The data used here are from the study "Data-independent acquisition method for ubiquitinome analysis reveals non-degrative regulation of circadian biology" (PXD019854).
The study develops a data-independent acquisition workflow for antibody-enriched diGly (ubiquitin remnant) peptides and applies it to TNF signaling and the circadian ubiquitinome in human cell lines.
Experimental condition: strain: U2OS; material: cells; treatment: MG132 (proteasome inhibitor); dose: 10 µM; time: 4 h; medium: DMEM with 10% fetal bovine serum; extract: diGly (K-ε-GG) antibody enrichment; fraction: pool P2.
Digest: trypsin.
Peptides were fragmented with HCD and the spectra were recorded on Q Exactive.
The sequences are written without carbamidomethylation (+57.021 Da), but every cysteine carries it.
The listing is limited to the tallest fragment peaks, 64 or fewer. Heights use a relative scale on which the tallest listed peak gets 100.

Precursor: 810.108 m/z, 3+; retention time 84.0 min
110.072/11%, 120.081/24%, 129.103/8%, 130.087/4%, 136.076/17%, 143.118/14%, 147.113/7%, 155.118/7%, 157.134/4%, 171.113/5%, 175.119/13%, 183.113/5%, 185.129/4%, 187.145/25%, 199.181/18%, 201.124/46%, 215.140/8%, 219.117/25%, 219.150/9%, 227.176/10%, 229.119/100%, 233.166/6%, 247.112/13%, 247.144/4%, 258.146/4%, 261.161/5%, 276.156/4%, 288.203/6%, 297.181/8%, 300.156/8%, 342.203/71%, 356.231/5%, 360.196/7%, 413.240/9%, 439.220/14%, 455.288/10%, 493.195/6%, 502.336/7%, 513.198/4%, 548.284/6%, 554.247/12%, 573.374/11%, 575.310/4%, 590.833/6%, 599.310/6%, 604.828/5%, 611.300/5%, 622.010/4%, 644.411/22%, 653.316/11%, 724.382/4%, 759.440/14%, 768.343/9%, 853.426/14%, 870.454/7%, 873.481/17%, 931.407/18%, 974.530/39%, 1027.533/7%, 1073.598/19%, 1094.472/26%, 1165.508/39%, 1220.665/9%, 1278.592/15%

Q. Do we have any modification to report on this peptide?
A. Yes. Reportable: oxidation on M1 and a diglycine remnant of ubiquitin on K8.

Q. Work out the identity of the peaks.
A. y1 +R = 175.119; y2 +L = 288.203; y4 +TI = 502.336; y5 +A = 573.374; y6 +A = 644.411; y7 +D = 759.440; y8 +N = 873.481; y9 +T = 974.530; y10 +V = 1073.598; y11 +F = 1220.665; b2 +M[Oxidation]V = 247.112; b3 +I = 360.196; b5 +NH = 611.300; b6 +L = 724.382; b7 +E = 853.426; b8(2+) +K[GG] = 548.284; b9(2+) +L = 604.828; b2-CH4SO = 183.113; a2 = 219.117; imm H = 110.072; imm F = 120.081

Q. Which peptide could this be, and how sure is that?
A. M[Oxidation]VINHLEK[GG]LFVTNDAATILR (confidence 99%)
Likely co-fragmented peptide: DLLIAYYDVDYEK/2 at m/z 810.40, with y1 = 147.113; b2 = 229.119; y2 = 276.156; b3 = 342.203; y3 = 439.220; b4 = 455.288; y4 = 554.247; y5 = 653.316; y6 = 768.343; y7 = 931.407; y8 = 1094.472; y9 = 1165.508; y10 = 1278.592